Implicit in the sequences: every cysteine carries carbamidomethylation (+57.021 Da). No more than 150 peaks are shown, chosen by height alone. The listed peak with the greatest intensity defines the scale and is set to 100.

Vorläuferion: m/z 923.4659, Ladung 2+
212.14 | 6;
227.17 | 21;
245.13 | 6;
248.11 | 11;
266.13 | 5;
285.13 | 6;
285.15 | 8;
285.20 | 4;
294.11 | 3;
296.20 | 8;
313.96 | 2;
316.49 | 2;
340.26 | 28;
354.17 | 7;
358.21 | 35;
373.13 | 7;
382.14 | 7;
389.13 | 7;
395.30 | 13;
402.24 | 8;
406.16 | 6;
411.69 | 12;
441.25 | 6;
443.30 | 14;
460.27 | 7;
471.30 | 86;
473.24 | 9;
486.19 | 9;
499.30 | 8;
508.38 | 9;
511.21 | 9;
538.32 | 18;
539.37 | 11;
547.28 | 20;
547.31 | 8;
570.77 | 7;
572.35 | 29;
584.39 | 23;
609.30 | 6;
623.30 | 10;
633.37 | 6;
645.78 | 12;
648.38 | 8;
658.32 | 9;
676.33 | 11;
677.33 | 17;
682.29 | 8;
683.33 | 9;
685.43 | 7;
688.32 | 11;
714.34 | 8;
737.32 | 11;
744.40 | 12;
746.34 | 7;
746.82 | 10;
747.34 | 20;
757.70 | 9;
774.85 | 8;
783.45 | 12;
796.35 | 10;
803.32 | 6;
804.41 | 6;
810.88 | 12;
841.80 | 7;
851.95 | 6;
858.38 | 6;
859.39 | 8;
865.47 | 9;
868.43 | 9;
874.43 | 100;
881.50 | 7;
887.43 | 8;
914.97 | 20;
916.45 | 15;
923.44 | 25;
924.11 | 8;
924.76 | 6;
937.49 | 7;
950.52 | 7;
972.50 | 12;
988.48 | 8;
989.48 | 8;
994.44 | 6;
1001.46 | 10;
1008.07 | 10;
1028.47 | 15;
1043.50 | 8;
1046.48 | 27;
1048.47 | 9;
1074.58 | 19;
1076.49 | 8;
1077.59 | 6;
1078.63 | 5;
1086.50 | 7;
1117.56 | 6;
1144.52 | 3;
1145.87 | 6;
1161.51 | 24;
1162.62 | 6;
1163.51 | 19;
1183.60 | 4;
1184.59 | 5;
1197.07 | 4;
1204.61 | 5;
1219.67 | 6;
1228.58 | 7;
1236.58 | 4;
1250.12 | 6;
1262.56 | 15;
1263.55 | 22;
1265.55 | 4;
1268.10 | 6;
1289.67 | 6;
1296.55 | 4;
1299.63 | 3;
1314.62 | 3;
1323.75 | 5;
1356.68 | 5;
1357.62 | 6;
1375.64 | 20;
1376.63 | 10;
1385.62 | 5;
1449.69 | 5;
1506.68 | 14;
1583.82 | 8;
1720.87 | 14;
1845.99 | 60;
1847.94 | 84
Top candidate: ILIMLTDGDPTEGVTDR
Est. probability: 99%
Also possible: -
Chemical formula: C78H132N20O29S
Error: -0.9 ppm
Explained intensity: 35%
Cleavages seen: 10 of 16
From protein: Inter-alpha-trypsin inhibitor heavy chain H1 (ITIH1, P19827)
Location: 397-413
Organism: Homo sapiens
Order not fixed by the main ion series: G8-D9, P10-T11, V14-R17
What each peak is: 227.17 b2 | 340.26 b3 | 358.21 internal-LIM | 389.13 internal-TDGD | 443.30 a4 | 471.30 b4 | 473.24 y4-NH3 | 547.28 y5 | 584.39 b5 | 658.32 y6-H2O | 676.33 y6 | 685.43 b6 | 688.32 y13^2 | 874.43 y8 | 914.97 precursor-NH3^2 | 972.50 b9 | 1028.47 y10-H2O | 1046.48 y10 | 1161.51 y11 | 1262.56 y12 | 1299.63 b12 | 1356.68 b13 | 1357.62 y13-H2O | 1375.64 y13 | 1506.68 y14

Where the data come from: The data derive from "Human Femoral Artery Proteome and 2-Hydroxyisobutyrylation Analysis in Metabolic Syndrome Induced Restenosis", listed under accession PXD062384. The sample under study is from Homo sapiens. Tissue ground in liquid nitrogen, lysed in Triton X-100 buffer with protease inhibitors, acetone precipitated, trypsin digested, reduced and alkylated, desalted on Strata X SPE; Khib peptide enrichment for the modification analysis; timsTOF Pro LC-MS/MS. Digested with trypsin. Measured on timsTOF Pro. Processing: isotope clusters collapsed and converted to charge 1; other peaks left as measured.